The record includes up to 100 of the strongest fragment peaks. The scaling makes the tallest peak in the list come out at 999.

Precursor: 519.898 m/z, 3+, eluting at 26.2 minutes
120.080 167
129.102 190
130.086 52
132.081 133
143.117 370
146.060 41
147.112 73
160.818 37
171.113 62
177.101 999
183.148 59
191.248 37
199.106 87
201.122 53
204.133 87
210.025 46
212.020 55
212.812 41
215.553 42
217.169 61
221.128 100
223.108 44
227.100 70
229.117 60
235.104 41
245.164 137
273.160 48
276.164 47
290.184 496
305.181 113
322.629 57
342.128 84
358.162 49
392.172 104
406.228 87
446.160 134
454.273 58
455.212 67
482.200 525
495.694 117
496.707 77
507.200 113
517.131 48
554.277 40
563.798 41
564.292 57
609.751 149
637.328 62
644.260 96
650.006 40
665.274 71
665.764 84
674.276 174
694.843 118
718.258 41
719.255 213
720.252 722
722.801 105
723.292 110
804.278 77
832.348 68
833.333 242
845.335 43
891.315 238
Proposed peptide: LPEDLVSC[+57.0215]HDC[+57.0215]GR, probability 99%
Modifications: carbamidomethylation on C8 and carbamidomethylation on C11
Molecular formula: C62H100N20O23S2
Share of listed intensity explained: 29%
Cleavages seen: 10 of 12
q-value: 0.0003
Protein: Zinc finger protein dpff-1 (dpff-1, Q09477)
Residues: 272-284
Fragment matches:
ion	m/z
a(2)	183.148
y(5)++	322.629
internal-PED	342.128
internal-EDL	358.162
y(3)	392.172
y(7)++	446.160
b(4)	455.212
y(12)+++	482.200
y(8)++	495.694
y(4)	507.200
internal-PEDLV	554.277
y(10)++	609.751
y(5)	644.260
y(11)-H2O++	665.274
y(11)-NH3++	665.764
y(11)++	674.276
y(12)++	722.801
y(6)	804.278
y(7)	891.315

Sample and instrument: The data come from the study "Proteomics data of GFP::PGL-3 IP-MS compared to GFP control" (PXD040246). organism=Caenorhabditis elegans. Recorded for this sample: material: embryos; treatment: heat stress (26 °C); extract: GFP-Trap immunoprecipitation. Enzyme: trypsin. Acquisition: HCD on Orbitrap Exploris 480.